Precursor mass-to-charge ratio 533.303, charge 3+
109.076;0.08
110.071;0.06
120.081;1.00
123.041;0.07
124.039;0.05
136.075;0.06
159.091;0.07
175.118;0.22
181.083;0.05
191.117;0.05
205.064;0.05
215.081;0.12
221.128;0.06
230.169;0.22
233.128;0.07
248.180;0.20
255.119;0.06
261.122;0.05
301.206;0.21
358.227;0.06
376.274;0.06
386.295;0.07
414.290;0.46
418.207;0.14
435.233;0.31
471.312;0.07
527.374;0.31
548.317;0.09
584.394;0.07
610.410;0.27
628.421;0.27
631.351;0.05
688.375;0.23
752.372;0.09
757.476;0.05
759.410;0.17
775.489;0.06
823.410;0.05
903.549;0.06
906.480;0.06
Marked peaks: imm F at 120.081 | imm Y at 136.075 | y1 at 175.118 | int GM(ox) at 205.064 | whole tag at 230.169 | int PY-28 at 233.128 | int PY at 261.122 | b1 at 301.206 | a2 at 386.295 | b2 at 414.290 | y3-17 at 418.207 | y3 at 435.233 | b3 at 527.374 | y4 at 548.317 | b4-18 at 610.410 | b4 at 628.421 | y5-64 at 631.351 | y6-64 at 688.375 | y6 at 752.372 | b5-18 at 757.476 | y7-64 at 759.410 | b5 at 775.489 | y7 at 823.410 | b7 at 903.549 | y8-64 at 906.480
Best match: (tmt)-ALITFAGM(ox)IPYR 0.99
Mods: a TMT 6/10/11-plex tag on the N-terminus and oxidation on M8 | Calculated mass: 1596.8901 Da | Backbone bonds with an ion: 10 of 11 | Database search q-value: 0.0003 | Protein: Nuclear pore complex protein Nup93 (Nup93, Q8BJ71) | Protein's organism: Mus musculus

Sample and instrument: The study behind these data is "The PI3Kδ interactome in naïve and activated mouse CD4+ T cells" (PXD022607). Sample source (organism): Mus musculus. Recorded for this sample: material: CD4+ T cell blasts; extract: streptavidin affinity purification; mixed: p110δ-AviTag vs control pull-down, unstimulated vs TCR-stimulated. Digested with trypsin. The spectra come from Q Exactive Plus, and fragmentation was by HCD.